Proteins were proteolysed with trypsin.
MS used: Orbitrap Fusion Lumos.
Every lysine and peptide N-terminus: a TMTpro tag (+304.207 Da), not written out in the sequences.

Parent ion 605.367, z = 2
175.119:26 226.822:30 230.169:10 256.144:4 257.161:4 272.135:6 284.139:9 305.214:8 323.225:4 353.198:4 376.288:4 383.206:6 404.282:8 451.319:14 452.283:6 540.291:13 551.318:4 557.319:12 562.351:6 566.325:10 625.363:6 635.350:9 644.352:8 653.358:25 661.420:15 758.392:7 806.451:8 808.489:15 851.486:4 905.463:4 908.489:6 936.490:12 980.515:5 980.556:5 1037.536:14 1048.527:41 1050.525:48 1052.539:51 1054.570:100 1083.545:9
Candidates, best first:
#1 VASVFINR (high, 99%)
Mods: only the fixed ones
Molecular formula: C49[13C]7H93N13[15N]2O14
Explained intensity: 17%
Bonds covered: 5 of 7
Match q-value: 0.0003
Measured neutral mass: 1208.719 Da
Fragment matches: {"175.119": "y1", "272.135": "y2-NH3", "305.214": "whole tag", "376.288": "a1", "404.282": "b1", "562.351": "b3", "661.420": "b4", "806.451": "y7", "808.489": "b5"}